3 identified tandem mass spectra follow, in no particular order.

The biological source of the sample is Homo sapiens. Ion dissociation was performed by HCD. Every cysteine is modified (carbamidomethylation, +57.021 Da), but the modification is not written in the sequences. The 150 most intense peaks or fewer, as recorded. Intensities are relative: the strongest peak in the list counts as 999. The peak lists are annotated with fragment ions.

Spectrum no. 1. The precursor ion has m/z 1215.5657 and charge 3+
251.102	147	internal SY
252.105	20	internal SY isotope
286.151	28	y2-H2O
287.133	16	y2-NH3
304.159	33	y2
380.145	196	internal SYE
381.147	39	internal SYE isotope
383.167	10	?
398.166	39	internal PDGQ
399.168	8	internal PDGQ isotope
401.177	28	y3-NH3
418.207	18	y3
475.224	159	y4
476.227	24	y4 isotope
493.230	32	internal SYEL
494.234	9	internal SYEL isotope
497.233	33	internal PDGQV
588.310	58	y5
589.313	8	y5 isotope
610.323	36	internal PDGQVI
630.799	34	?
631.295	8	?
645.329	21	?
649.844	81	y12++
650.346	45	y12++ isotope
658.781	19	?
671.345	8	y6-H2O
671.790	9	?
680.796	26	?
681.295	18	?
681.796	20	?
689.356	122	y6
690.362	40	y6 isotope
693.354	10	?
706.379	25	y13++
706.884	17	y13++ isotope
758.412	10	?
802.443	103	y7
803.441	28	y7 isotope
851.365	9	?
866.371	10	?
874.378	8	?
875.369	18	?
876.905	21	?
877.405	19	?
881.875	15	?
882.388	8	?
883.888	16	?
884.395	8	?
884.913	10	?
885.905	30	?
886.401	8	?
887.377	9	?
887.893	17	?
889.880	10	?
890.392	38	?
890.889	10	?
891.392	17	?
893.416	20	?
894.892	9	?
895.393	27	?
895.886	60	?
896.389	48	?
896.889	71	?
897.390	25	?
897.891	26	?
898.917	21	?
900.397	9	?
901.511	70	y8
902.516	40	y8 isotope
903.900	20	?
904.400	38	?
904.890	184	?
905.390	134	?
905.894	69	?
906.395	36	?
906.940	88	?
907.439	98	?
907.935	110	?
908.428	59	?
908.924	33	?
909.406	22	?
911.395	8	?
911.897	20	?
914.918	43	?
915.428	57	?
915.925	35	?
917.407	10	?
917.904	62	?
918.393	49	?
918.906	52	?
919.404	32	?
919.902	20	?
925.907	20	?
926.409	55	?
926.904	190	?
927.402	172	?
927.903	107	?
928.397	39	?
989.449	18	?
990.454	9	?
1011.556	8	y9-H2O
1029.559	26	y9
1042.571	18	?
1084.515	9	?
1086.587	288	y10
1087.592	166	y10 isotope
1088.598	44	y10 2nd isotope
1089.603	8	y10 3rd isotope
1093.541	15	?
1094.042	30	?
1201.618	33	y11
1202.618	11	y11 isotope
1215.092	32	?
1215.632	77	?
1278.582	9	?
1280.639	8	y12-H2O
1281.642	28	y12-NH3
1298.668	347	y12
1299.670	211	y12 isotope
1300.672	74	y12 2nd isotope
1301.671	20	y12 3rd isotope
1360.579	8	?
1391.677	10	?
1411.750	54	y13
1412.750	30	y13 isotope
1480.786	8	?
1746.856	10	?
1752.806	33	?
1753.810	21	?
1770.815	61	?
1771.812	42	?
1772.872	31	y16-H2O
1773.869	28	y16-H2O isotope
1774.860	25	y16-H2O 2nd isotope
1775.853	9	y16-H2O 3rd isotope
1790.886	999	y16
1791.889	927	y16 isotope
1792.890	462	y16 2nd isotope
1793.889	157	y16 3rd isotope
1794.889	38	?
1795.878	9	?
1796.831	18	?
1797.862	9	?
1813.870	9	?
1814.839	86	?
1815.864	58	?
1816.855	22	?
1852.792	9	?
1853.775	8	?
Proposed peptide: [+42.0106]-DFEQEMATAASSSSLEKSYELPDGQVITIGNER - very likely, 90%
PTMs: acetylation on the N-terminus

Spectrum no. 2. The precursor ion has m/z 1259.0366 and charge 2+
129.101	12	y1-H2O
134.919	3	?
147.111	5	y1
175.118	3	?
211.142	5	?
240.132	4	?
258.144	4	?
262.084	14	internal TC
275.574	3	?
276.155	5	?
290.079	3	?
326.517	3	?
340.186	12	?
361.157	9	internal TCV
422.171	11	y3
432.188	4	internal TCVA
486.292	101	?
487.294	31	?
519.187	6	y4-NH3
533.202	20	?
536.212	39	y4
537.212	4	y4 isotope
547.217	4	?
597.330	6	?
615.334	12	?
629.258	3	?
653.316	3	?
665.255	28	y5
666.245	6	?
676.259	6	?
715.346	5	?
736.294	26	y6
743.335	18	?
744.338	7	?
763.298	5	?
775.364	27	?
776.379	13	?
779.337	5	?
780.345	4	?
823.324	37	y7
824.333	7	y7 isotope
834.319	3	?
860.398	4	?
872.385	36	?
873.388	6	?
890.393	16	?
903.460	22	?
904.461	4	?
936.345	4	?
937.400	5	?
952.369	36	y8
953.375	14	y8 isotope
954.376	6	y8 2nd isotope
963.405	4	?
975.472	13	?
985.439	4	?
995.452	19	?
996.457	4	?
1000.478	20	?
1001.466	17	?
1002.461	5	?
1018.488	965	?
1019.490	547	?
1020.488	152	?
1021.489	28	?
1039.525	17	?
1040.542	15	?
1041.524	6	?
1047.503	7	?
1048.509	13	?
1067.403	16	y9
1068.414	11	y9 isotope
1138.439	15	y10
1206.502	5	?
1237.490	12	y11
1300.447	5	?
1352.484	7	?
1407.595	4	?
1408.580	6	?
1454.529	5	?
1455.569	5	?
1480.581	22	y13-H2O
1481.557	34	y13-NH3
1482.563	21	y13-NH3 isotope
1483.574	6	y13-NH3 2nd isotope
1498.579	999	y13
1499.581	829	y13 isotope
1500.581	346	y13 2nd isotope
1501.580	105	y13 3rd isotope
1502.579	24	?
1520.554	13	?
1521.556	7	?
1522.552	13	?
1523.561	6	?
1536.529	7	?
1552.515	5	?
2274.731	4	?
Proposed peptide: VN[+0.9840]EVTEFAKTCVADESAENCDK - very likely, 85% or none of these - long shot, 15%
PTMs: deamidation on N2; Protein's organism: Homo sapiens

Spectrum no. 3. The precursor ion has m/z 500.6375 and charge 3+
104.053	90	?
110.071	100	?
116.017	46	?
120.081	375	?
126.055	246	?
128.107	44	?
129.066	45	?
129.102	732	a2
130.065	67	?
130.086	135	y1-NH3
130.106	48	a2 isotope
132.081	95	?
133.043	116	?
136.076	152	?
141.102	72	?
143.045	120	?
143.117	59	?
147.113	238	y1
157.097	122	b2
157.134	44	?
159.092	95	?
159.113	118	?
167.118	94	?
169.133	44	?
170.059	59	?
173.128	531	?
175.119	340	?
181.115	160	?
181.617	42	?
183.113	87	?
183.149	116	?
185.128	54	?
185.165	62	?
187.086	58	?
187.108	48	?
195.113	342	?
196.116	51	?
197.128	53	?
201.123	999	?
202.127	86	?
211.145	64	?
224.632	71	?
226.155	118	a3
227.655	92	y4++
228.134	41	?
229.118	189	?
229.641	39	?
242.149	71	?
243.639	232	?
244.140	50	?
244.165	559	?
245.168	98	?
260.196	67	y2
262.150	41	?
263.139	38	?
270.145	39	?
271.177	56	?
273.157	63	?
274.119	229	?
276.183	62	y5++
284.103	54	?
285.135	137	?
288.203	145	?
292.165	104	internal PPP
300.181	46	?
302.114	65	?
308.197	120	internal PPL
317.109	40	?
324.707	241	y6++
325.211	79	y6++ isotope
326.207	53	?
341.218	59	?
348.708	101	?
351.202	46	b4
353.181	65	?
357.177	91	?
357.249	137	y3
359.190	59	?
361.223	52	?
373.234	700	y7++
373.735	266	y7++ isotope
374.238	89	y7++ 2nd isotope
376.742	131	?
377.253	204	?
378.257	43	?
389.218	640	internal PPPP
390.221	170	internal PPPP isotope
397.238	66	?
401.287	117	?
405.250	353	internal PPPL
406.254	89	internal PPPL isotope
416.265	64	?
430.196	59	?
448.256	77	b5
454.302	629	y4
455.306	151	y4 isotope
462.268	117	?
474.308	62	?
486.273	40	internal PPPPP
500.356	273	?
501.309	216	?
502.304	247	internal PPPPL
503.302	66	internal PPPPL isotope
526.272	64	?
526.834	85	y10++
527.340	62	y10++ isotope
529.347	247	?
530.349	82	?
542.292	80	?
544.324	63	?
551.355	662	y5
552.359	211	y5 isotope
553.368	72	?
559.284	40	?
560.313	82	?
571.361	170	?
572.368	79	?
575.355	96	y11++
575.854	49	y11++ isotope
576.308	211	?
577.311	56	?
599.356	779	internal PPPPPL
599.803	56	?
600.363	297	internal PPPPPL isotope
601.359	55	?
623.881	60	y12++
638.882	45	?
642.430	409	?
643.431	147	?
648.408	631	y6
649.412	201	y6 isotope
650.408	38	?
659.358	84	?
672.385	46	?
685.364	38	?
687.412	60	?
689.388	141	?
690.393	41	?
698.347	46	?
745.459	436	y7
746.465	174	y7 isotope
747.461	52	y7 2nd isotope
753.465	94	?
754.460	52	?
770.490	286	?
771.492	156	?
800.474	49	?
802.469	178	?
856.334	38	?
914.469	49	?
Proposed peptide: GVPPPPPLPPPPPIK - near certain, 99%
PTMs: none; Protein's organism: Homo sapiens